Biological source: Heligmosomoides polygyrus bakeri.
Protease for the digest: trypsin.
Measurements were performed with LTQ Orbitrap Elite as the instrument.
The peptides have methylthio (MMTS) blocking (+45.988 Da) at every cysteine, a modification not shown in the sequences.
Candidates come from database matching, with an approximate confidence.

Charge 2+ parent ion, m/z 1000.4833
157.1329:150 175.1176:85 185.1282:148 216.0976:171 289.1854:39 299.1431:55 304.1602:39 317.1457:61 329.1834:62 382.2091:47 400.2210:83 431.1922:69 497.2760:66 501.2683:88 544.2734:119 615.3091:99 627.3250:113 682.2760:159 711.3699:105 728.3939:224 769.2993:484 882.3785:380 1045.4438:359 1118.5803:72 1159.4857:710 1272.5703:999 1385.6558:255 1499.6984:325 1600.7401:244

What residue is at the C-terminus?
Arginine, R.

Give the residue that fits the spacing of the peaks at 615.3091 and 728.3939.
The interval measures 113.0848 and matches leucine or isoleucine (L/I), residue mass 113.0841.

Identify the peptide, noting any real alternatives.
* AISQTNILNYLSTCQER - high, 99%

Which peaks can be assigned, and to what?
- 175.1176: y1
- 304.1602: y2
- 769.2993: y6
- 882.3785: y7
- 1045.4438: y8
- 1159.4857: y9
- 1272.5703: y10
- 1385.6558: y11
- 1499.6984: y12
- 1600.7401: y13
- 185.1282: b2
- 400.2210: b4
- 501.2683: b5
- 615.3091: b6
- 728.3939: b7
- 1118.5803: b10
- 382.2091: b4-H2O
- 711.3699: b7-NH3
- 157.1329: a2
- 216.0976: int. SQ
- 317.1457: int. SQT
- 329.1834: int. ISQ

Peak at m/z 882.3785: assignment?
m/z 882.3785 is y7: the last 7 residues (LSTCQER), charge 1+.

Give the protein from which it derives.
DB domain-containing protein (HPBE_LOCUS10981, A0A183FSN8), residues 48 to 64.